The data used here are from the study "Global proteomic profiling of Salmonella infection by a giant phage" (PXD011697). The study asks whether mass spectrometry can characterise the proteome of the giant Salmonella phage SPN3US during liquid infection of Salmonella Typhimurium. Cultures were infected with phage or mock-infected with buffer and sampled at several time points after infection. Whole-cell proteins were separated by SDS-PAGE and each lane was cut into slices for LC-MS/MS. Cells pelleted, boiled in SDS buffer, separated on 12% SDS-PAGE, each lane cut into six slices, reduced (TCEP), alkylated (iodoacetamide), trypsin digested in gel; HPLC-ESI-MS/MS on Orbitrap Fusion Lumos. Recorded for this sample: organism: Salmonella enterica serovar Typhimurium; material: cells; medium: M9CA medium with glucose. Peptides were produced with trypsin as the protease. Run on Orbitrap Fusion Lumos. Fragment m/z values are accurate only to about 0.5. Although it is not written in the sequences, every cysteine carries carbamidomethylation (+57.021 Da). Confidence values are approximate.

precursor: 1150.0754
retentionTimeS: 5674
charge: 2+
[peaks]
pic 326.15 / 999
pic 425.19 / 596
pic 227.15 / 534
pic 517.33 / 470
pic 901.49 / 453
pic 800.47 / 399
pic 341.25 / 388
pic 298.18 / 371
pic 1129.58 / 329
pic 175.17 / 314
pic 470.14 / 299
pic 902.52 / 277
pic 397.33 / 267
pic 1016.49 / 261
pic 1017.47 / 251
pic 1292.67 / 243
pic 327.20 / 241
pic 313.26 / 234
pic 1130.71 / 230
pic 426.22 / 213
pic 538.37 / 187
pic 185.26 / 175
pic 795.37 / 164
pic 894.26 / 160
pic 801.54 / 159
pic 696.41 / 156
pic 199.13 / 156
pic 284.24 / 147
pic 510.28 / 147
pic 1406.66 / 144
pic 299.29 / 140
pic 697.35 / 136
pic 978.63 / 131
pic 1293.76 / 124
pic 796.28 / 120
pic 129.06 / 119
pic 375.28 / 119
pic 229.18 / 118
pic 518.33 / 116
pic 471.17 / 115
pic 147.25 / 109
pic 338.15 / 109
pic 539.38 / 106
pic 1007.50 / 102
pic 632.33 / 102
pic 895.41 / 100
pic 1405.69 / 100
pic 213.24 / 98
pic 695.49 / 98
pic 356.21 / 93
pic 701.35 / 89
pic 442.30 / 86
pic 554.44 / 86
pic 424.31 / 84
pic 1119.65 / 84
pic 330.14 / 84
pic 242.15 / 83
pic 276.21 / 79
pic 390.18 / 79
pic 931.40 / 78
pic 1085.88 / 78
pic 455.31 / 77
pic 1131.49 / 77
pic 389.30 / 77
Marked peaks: 175.17 -> y1 +R, 375.28 -> y3 +TV, 517.33 -> y5 +AA, 632.33 -> y6 +D, 800.47 -> y8 +PA, 901.49 -> y9 +T, 1016.49 -> y10 +D, 1129.58 -> y11 +L, 1292.67 -> y12 +Y, 1405.69 -> y13 +L, 242.15 -> b3 +SN[Ammonia-loss]G, 341.25 -> b4 +V, 470.14 -> b5 +E, 696.41 -> b7 +PE, 795.37 -> b8 +V, 1007.50 -> b10 +VL, 313.26 -> a4, 442.30 -> a5, 471.17 -> b5 13C, 518.33 -> y5 13C, 801.54 -> y8 13C, 902.52 -> y9 13C, 1130.71 -> y11 13C, 1293.76 -> y12 13C
Call: SN[Ammonia-loss]GVEPEVVLYLDTPADAATVR
Match probability: 0.70